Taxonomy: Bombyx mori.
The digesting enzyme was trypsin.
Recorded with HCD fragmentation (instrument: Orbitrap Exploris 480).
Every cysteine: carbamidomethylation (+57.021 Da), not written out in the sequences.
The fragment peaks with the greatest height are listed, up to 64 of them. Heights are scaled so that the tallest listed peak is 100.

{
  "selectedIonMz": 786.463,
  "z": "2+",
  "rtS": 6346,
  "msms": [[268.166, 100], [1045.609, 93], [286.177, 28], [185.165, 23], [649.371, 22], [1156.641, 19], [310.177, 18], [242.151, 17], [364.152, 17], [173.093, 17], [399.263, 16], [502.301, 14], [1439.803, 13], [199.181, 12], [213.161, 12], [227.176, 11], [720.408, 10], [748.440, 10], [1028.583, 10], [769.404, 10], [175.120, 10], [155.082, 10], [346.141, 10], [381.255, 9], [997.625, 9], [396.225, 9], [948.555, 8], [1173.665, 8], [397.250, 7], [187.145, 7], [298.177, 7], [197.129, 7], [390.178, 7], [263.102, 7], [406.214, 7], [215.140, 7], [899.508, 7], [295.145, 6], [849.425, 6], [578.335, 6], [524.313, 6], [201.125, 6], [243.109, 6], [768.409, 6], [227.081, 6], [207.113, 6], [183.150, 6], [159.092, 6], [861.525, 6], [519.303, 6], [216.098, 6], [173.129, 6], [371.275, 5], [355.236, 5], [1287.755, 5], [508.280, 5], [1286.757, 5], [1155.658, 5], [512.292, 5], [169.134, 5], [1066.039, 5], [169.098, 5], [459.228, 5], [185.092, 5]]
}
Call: ATILQPSLVFNQIK - 0.99
Formula: C73H122N18O20 | Monoisotopic mass: 1570.9083 Da | Intensity explained: 71% | Bond coverage: 9 of 13 | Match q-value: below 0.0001 | Protein: Prostaglandin reductase 1 (778466, Q1HPR4) | Observed mass: 1570.911 Da
Interpreted peaks: y4+ (502.30), y5+ (649.37), y6+ (748.44), y7+ (861.53), y8+ (948.56), y9+ (1045.61), y10+ (1173.67), y11+ (1286.76), b2+ (173.09), b3+ (286.18), b4+ (399.26), y9-NH3+ (1028.58), y10-H2O+ (1155.66), y10-NH3+ (1156.64), y10-H2O++ (578.34), b2-H2O+ (155.08), b3-H2O+ (268.17), b4-H2O+ (381.26), SL-CO internal (173.13), PS internal (185.09), LV-CO internal (185.17), TI-CO internal (187.15), TI-H2O internal (197.13), IL-CO internal (199.18), SL internal (201.13), LV internal (213.16), TI internal (215.14), IL internal (227.18), LQ internal (242.15), NQ internal (243.11), PSL internal (298.18), ILQ internal (355.24), FNQ internal (390.18), PSLV internal (397.25), y11+ iso1 (1287.76)